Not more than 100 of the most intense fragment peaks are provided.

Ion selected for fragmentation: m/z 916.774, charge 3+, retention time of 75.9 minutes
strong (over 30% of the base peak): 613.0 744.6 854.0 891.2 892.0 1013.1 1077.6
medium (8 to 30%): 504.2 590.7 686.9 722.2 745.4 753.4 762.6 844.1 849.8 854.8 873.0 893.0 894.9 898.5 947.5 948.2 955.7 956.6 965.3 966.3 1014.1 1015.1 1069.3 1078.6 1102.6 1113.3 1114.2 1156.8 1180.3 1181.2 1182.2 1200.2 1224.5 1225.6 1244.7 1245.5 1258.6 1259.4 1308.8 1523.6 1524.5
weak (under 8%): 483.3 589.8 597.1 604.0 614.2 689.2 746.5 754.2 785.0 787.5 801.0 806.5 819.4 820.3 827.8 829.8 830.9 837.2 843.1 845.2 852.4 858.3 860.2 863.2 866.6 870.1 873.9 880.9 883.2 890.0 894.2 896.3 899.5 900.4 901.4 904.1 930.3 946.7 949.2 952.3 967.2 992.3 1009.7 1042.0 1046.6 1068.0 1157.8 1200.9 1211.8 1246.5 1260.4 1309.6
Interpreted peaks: none made
Candidate peptides: unassigned
Neutral mass: 2747.300 Da

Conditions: The protease here was trypsin. Precursors were fragmented using CID. Low-resolution MS/MS; allow 0.5 m/z on fragment masses.